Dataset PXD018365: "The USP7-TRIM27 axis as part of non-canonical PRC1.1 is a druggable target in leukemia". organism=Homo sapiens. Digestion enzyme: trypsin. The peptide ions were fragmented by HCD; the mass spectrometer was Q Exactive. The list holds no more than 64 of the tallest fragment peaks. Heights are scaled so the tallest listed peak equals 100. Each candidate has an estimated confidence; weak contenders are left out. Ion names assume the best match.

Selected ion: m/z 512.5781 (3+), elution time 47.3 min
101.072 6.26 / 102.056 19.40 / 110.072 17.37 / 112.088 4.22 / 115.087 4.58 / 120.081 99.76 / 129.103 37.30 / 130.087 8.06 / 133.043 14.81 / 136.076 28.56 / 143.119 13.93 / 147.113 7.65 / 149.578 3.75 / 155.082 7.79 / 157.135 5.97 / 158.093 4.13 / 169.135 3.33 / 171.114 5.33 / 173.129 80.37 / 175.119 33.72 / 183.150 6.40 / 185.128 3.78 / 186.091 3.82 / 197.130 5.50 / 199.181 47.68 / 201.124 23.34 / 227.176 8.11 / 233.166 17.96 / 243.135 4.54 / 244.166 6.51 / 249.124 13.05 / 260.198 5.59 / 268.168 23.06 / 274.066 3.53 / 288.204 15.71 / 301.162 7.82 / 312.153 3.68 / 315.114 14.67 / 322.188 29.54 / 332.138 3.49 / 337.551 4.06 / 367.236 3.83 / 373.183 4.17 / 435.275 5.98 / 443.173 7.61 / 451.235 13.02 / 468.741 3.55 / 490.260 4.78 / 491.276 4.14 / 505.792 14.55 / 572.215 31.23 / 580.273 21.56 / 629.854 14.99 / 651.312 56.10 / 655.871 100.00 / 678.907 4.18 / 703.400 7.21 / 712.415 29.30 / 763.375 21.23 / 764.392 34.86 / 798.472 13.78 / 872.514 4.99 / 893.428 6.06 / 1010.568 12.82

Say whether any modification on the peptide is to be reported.
Modified: yes (carbamidomethylation on C5).

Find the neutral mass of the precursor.
Take the m/z, subtract 1.00728, multiply what remains by 3, and you get 1534.712 Da.

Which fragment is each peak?
175.119,y_1 +R
322.188,y_2 +F
451.235,y_3 +E
580.273,y_4 +E
651.312,y_5 +A
764.392,y_6 +I
201.124,b_2 +SL
158.093,y_1-NH3
173.129,a_2
268.168,internal LPG
315.114,internal PGC(cam)
443.173,internal PGC(cam)Q
572.215,internal PGC(cam)QE
101.072,immonium Q
102.056,immonium E
112.088,immonium R-NH3
120.081,immonium F
133.043,immonium C(cam)

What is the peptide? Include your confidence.
SLPGC(cam)QEIAEEFR - very high, 99%

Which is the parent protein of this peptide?
Polyhomeotic-like protein 2 (PHC2, Q8IXK0), residues 805 to 817.

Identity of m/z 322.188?
m/z 322.188 represents y_2, namely the last 2 residues (FR), charge 1+.